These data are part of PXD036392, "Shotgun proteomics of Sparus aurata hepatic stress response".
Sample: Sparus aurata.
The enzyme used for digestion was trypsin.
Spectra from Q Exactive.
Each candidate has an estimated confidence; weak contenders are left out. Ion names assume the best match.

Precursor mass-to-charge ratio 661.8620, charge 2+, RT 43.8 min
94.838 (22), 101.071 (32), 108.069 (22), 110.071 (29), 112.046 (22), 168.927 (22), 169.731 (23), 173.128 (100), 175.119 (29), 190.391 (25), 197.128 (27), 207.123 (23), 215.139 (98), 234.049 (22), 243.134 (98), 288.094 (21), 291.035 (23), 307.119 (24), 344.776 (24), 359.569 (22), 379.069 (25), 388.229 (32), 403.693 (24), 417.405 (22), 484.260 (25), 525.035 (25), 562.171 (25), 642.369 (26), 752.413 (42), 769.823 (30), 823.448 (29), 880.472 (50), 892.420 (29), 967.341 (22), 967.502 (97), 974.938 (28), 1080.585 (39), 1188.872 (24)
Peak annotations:
* 175.119 = y(1) +R
* 388.229 = y(3) +NV
* 752.413 = y(6) +NHI
* 823.448 = y(7) +A
* 880.472 = y(8) +G
* 967.502 = y(9) +S
* 484.260 = y(9) 2+
* 1080.585 = y(10) +L
* 243.134 = b(2) +EL
* 215.139 = a(2)
* 110.071 = H immonium
Putative peptide: ELLSGANHINVR (confidence 0.99)
Mods: none
Chemical formula: C56H95N19O18
Theoretical neutral mass: 1321.7102 Da
Mass error: -0.6 ppm
Bond coverage: 7 of 11
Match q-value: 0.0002
Observed mass: 1321.709 Da
Order not shown by the fragments: E1-L2, N7-I9, N10-V11